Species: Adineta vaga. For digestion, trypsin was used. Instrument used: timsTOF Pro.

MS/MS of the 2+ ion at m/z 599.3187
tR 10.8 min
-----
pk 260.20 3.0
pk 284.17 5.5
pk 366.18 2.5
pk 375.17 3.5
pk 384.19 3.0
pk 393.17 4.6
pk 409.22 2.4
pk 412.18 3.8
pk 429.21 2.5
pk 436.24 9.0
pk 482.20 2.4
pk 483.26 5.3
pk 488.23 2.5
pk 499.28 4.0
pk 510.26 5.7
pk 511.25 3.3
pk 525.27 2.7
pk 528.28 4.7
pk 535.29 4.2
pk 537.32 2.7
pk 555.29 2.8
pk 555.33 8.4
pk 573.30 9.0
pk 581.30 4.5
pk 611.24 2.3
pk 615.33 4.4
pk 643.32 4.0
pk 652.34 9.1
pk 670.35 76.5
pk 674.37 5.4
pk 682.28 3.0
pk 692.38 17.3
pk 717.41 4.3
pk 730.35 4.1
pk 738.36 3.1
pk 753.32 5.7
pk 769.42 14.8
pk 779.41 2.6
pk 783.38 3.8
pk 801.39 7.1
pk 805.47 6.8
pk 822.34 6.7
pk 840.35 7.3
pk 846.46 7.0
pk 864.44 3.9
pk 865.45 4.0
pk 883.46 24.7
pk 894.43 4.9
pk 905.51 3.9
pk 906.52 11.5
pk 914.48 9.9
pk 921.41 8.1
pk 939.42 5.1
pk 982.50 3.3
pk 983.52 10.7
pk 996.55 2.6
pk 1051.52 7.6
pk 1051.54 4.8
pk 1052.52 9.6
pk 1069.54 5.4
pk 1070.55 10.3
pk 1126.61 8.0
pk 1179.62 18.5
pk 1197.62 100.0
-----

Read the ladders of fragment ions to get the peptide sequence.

The precursor ion (m/z 599.3187, charge 2+) has a neutral mass of 1196.623 Da.

Beginning at water plus a proton (19.018), read the y ions from the C-terminus:
y2 284.17: +265.15 = tentatively H + K, order unknown
y ion 555.33: +271.16 = a gap (residues unknown)
y ion 692.38: +137.05 = H
y ion 805.47: +113.09 = L/I
y ion 906.52: +101.05 = T
y ion 1126.61: +220.09 = tentatively G + Y, order unknown
From the final y ion to the full peptide (MH+): 71.02 = A

b ladder (N-terminus first), start = proton (1.007):
b ion 393.17: +392.16 = a gap (residues unknown)
b ion 643.32: +250.15 = tentatively H + L/I, order unknown
b ion 730.35: +87.03 = S
b ion 801.39: +71.04 = A
b ion 914.48: +113.09 = L/I
b ion 1051.54: +137.06 = H
The gap from the last b ion to the whole peptide (MH+, less water) is 128.08, which corresponds to K

These singly charged ions give only part of the sequence: A(220.09 Da)TLHSALHK. L is written for L/I.

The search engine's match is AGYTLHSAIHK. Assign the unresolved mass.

Gap 220.09 -> GY (220.085)
Its calculated mass is 1196.630 Da, and the precursor gives 1196.623.

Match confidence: high, 90%
Fragment annotation:
y2	284.17
b4-H2O	375.17
b4	393.17
y9^2	535.29
y5-H2O	537.32
y10-NH3^2	555.29
y5	555.33
a6	615.33
b6	643.32
y6-H2O	674.37
y6	692.38
b7	730.35
b8-H2O	783.38
b8	801.39
y7	805.47
y8	906.52
b9	914.48
b10	1051.54
y10	1126.61